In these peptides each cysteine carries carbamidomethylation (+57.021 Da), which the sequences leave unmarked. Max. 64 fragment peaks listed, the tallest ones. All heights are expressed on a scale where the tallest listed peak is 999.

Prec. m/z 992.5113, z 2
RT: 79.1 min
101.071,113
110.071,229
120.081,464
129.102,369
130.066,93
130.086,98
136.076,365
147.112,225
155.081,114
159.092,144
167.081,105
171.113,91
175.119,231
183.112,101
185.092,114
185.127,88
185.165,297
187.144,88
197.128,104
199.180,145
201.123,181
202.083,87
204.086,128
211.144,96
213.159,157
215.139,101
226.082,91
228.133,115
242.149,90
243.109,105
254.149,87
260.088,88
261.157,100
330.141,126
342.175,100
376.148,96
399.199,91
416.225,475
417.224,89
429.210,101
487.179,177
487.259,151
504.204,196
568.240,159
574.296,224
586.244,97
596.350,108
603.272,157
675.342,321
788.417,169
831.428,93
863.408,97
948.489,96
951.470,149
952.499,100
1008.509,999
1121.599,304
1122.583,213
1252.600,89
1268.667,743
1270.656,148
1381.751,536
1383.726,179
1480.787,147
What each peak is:
- 175.119: y1 +R
- 416.225: y4 +PGS
- 487.259: y5 +A
- 574.296: y6 +S
- 675.342: y7 +T
- 788.417: y8 +I
- 951.470: y9 +Y
- 1008.509: y10 +G
- 1121.599: y11 +L
- 1268.667: y12 +F
- 1381.751: y13 +I
- 1480.787: y14 +V
- 376.148: b4
- 504.204: b5 +Q
- 603.272: b6 +V
- 399.199: y4-NH3
- 487.179: b5-NH3
- 586.244: b6-NH3
- 155.081: internal PG
- 171.113: internal LG
- 185.165: internal VI-CO
- 187.144: internal IT-CO
- 197.128: internal IT-H2O
- 202.083: internal SN
- 213.159: internal VI
- 215.139: internal IT
- 228.133: internal QV
- 243.109: internal NQ
- 330.141: internal SNQ
- 342.175: internal NQV
- 429.210: internal SNQV
- 101.071: immonium Q
- 120.081: immonium F
- 136.076: immonium Y
Peptide matches: {"SSSNQVIFLGYITSAPGSR": "very strong"}
Chemical formula: C87H138N24O29; Mass error: +1.0 ppm; Intensity explained: 66%; Bond coverage: 13 of 18; Protein: PGAP2-interacting protein (CWH43, Q9H720); Location: 571-589; Protein's organism: Homo sapiens

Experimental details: Organism(s): Homo sapiens. The sample: strain: VCaP; material: prostate cancer cell line. Digestion of the proteins employed trypsin. These are HCD spectra acquired on Q Exactive Plus.